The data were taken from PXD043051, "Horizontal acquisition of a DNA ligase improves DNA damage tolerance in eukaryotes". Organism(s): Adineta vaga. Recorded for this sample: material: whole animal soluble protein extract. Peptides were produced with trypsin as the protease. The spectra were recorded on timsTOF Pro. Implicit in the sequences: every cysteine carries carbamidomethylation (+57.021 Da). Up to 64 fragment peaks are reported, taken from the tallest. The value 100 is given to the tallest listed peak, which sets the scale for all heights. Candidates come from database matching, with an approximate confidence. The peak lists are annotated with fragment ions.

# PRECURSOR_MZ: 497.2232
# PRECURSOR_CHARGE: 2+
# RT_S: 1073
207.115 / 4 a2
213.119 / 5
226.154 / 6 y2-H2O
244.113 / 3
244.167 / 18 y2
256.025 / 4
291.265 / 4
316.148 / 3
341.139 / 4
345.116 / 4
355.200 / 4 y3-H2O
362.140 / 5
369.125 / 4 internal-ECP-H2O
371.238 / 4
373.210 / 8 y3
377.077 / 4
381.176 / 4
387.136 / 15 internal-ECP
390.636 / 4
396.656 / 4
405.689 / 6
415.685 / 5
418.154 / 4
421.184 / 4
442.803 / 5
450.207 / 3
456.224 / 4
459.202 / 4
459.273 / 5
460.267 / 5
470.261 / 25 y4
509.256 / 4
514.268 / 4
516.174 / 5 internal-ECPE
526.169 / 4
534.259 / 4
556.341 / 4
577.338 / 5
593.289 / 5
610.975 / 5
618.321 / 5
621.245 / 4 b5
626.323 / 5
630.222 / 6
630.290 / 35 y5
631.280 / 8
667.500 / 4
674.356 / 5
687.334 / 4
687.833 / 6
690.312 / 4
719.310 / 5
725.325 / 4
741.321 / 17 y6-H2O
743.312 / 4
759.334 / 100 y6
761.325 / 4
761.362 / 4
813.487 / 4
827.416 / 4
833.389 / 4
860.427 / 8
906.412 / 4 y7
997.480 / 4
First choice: SFECPEPK
How sure: high, 99%
Chemical formula: C43H64N10O15S
Precursor error: +4.5 ppm
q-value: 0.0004
Measured neutral mass: 992.432 Da